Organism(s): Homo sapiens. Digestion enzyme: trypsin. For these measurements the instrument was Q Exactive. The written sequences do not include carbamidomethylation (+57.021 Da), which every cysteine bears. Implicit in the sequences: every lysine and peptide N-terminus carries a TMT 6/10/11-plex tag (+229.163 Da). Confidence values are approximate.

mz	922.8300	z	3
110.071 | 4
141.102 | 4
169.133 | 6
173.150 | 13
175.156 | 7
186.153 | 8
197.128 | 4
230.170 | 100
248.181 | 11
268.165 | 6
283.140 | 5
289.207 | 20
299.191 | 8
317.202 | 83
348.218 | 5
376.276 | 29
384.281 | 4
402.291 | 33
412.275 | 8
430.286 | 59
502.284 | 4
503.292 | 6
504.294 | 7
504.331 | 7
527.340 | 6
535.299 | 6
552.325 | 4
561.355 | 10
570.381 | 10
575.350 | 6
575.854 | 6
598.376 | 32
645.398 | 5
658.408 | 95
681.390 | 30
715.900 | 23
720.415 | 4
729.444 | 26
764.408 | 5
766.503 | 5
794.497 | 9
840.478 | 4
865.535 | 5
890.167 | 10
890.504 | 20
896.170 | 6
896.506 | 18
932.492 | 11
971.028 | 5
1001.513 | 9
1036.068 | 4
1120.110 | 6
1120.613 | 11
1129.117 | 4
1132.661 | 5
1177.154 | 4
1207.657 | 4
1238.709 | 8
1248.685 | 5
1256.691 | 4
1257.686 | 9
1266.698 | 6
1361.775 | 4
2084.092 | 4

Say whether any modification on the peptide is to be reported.
Yes. The peptide carries the following: phosphorylation on S12.

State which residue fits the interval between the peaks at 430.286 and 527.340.
The step is 97.054; proline (P) has residue mass 97.053 and matches it.

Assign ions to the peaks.
376.276 y(1) +K | 504.331 y(2) +Q | 561.355 y(3) +G | 658.408 y(4) +P | 729.444 y(5) +A | 1238.709 y(11) | 317.202 b(1) +S | 430.286 b(2) +L | 527.340 b(3) +P | 598.376 b(4) +A | 794.497 b(6) +PV | 865.535 b(7) +A | 575.350 b(9)^2 +QR | 1361.775 b(11) +PD | 681.390 b(11)^2 | 840.478 y(6)-NH3 | 1036.068 y(19)-H3PO4^2 | 1120.110 y(21)-H3PO4^2 | 412.275 b(2)-H2O | 1132.661 b(9)-NH3 | 715.900 b(12)-H3PO4^2 | 289.207 a(1) | 402.291 a(2) | 570.381 a(4) | 766.503 a(6) | 890.167 parent-H3PO4^3 | 169.133 internal PV-CO | 197.128 internal PV | 268.165 internal APV | 283.140 internal PGQ | 552.325 internal PVAQR | 230.170 intact tag | 575.854 b(9)^2 13C | 890.504 parent-H3PO4^3 13C | 1120.613 y(21)-H3PO4^2 13C

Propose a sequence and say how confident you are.
SLPAPVAQRPDS(ph)PGGGLQAPGQK - confident, 99%

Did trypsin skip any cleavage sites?
None present.

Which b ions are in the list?
b1, b2, b3, b4, b6, b7, b9 and b11.

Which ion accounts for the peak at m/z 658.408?
That's y(4) at m/z 658.408, in other words the last 4 residues (PGQK), charge 1+.